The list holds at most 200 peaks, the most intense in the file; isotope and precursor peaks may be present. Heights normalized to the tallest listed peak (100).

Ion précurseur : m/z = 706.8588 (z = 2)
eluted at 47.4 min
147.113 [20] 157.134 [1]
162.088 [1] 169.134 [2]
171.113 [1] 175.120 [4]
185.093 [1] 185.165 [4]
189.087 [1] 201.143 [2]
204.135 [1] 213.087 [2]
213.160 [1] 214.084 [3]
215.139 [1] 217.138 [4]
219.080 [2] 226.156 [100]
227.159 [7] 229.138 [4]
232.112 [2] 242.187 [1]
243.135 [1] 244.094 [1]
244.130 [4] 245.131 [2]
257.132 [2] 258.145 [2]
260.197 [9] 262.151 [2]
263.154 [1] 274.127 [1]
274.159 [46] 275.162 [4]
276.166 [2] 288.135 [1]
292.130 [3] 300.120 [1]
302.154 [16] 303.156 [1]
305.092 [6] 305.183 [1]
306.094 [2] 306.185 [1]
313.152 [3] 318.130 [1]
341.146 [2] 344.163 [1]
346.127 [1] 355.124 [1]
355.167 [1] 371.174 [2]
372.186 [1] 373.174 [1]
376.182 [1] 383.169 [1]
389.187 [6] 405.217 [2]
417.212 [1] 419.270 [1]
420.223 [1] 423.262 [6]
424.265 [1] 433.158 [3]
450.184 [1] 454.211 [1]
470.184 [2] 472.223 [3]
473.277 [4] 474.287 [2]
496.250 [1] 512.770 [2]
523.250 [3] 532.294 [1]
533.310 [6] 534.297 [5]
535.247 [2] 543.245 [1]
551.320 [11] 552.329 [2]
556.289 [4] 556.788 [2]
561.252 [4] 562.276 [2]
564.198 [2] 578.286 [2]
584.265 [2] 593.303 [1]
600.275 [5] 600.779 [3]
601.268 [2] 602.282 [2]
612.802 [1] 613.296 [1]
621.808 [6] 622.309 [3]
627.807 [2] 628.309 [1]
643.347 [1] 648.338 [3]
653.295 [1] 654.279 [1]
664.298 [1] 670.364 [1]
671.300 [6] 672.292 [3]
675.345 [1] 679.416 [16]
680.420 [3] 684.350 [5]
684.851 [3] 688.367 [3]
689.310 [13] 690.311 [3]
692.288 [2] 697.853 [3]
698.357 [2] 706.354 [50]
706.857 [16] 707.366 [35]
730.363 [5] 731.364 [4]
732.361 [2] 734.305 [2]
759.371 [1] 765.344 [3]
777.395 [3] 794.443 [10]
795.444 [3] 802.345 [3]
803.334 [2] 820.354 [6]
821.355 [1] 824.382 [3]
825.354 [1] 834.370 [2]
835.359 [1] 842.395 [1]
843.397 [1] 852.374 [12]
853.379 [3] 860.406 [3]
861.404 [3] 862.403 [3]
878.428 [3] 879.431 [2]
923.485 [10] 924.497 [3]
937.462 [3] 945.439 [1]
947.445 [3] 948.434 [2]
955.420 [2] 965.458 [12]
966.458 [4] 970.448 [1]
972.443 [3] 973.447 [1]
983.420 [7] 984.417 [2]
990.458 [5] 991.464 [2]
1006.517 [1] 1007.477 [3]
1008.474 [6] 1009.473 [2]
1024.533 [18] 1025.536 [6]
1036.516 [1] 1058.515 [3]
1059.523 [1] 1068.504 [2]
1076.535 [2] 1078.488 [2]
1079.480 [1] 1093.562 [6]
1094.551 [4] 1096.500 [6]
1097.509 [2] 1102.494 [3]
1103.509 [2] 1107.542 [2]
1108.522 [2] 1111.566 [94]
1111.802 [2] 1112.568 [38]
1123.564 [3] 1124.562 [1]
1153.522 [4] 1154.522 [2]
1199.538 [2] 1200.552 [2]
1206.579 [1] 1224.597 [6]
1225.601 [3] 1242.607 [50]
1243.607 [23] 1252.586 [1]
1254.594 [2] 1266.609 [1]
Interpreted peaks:
147.113 → y1
171.113 → b1
189.087 → internal ST
219.080 → internal MS
242.187 → y2-H2O
244.130 → internal DK
260.197 → y2
274.159 → a2
275.162 → a2 isotope
292.130 → internal QY
300.120 → internal STE-H2O
302.154 → b2
303.156 → b2 isotope
318.130 → internal STE
346.127 → internal TED
371.174 → b3-H2O
372.186 → internal DKQ
373.174 → internal EDK
389.187 → b3
405.217 → internal QYL
420.223 → internal KQY
423.262 → y3
424.265 → y3 isotope
433.158 → internal STED
472.223 → b4-H2O
512.770 → y8²⁺
533.310 → y4-H2O
534.297 → y4-NH3
551.320 → y4
556.289 → y9²⁺
556.788 → y9²⁺ isotope
601.268 → b5-H2O
612.802 → y10-H2O²⁺
613.296 → y10-NH3²⁺
621.808 → y10²⁺
622.309 → y10²⁺ isotope
679.416 → y5
680.420 → y5 isotope
697.853 → precursor-H2O²⁺
698.357 → precursor-H2O²⁺ isotope
706.857 → precursor²⁺
734.305 → b6
794.443 → y6
795.444 → y6 isotope
862.403 → b7
923.485 → y7
972.443 → b8-H2O
973.447 → b8-H2O isotope
990.458 → b8
991.464 → b8 isotope
1006.517 → y8-H2O
1024.533 → y8
1025.536 → y8 isotope
1093.562 → y9-H2O
1111.566 → y9
1112.568 → y9 isotope
1153.522 → b9
1154.522 → b9 isotope
1224.597 → y10-H2O
1225.601 → y10-H2O isotope
1242.607 → y10
1243.607 → y10 isotope
1266.609 → b10
Ranked matches:
  (+57.02)-IMSTEDKQYLK - 60%
  another sequence or form - 40%

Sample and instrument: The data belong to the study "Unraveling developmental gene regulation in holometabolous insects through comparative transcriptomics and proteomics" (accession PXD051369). Taxon: Bombyx mori. Experimental condition: material: whole animal; time: pupa, day 3 post-pupation; stage: pupa. Proteins were proteolysed with trypsin. MS instrument: Orbitrap Exploris 480 | fragmentation: HCD.